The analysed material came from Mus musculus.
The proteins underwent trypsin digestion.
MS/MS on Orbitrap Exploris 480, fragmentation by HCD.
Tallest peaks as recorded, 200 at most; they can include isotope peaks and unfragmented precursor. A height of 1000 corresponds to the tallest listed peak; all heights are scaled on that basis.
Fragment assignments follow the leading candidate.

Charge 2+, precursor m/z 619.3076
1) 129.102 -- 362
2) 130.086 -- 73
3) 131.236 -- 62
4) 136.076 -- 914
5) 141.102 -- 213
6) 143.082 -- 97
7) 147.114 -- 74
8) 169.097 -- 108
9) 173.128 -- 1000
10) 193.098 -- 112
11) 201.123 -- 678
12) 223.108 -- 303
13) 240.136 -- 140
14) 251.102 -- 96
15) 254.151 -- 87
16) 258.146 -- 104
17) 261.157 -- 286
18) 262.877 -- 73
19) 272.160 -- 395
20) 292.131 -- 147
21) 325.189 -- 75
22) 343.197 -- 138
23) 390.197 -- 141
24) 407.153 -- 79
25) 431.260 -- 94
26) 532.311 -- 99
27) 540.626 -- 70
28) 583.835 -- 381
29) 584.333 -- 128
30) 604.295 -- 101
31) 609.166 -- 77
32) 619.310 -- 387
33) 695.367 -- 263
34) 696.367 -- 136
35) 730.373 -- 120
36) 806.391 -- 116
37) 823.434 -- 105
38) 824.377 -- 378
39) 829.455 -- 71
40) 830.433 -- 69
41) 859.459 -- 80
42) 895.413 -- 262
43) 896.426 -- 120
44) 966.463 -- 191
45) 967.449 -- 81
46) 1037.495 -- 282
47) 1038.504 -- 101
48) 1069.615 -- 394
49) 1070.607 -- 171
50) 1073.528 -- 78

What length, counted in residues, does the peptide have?
Number of residues: 12.

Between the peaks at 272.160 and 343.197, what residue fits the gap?
Observed difference: 71.037. Matching residue: alanine (A). Residue mass: 71.037.

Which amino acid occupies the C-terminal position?
That is asparagine (N).

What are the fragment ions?
173.128: a(2), 136.076: immonium Y, 201.123: b(2), 272.160: b(3), 619.310: parent(2+), 824.377: y(7), 261.157: y(2), 1037.495: y(10), 895.413: y(8), 966.463: y(9), 292.131: internal AGY, 390.197: y(3), 240.136: internal EK-H2O, 343.197: b(4), 258.146: internal EK, 1038.504: y(10) 13C, 604.295: y(5), 143.082: internal AA, 254.151: b(3)-H2O, 407.153: internal AGYD, 325.189: b(4)-H2O

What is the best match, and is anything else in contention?
SLAAAGYDVEKN
Match probability: 99%
Could also be: none close

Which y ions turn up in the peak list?
y2, y3, y5, y7, y8, y9 and y10.

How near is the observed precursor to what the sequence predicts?
The deviation from the calculated m/z of 619.3066 is +1.6 ppm.

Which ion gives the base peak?
At m/z 173.128 the ion is a(2), which denotes the first 2 residues (SL), charge 1+, minus CO.

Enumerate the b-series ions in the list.
b2, b3 and b4.